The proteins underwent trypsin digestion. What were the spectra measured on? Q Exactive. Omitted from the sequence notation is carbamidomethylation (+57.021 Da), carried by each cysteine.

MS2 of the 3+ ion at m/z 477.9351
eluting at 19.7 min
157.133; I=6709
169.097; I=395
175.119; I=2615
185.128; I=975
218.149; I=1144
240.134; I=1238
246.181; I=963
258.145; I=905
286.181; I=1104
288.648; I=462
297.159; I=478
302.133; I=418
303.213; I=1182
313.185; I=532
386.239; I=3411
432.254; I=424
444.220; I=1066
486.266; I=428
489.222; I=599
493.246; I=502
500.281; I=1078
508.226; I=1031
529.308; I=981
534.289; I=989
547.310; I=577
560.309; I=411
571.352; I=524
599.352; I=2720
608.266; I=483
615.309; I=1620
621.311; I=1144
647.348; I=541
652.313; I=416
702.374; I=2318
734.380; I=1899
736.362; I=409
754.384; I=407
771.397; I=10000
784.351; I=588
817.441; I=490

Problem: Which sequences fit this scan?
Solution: {"SLRELVSSQEKR": "99%"}

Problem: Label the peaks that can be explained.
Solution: y1 = 175.119 | y2 = 303.213 | y3 = 432.254 | b4 = 486.266 | y4 = 560.309 | a5 = 571.352 | b5 = 599.352 | y5 = 647.348 | y6 = 734.380

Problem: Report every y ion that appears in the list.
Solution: y1, y2, y3, y4, y5 and y6.

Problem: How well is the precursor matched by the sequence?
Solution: Theoretical m/z = 477.9353, thus error = -0.5 ppm.

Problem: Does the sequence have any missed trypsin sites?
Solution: 2 found, after R3 and K11.

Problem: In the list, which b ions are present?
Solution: b4 and b5.